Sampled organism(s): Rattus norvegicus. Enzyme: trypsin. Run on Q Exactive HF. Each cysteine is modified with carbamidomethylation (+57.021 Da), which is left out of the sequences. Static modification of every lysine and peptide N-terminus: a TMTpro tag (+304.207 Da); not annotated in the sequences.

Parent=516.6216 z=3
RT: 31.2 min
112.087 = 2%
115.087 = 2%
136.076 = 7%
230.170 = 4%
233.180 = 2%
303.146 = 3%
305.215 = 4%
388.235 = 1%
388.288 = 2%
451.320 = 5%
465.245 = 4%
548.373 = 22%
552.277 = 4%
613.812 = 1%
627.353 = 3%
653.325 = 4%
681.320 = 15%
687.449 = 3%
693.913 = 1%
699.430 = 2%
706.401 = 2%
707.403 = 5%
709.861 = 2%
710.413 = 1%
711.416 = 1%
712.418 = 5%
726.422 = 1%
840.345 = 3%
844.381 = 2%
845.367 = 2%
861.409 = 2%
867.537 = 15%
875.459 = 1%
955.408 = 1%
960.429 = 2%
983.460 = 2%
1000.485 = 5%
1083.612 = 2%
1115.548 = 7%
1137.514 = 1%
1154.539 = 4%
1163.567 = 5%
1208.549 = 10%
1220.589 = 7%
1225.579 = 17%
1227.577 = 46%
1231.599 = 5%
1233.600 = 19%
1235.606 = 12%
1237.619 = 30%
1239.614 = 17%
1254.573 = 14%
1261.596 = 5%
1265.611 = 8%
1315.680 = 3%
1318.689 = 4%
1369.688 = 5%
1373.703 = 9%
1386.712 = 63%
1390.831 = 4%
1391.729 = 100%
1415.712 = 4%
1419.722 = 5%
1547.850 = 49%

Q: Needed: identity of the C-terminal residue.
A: Lysine (K).

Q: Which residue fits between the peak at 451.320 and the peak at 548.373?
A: That is a gap of 97.053, so it matches proline (P) (residue mass 97.053).

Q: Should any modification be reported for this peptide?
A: Modifications to report: none.

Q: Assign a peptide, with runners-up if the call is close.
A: CSEYRPK
Match confidence: 0.99

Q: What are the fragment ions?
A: immonium R-17 112.087, immonium Y 136.076, whole tag 305.215, y1 451.320, b1 465.245, y2 548.373, b2 552.277, a3 653.325, b3 681.320, y3-17 687.449, b4 844.381, y4 867.537, b5-17 983.460, b5 1000.485, y6 1083.612, prec 1547.850

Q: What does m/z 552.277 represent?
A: The peak at m/z 552.277 belongs to b2, i.e. the first 2 residues (CS), charge 1+.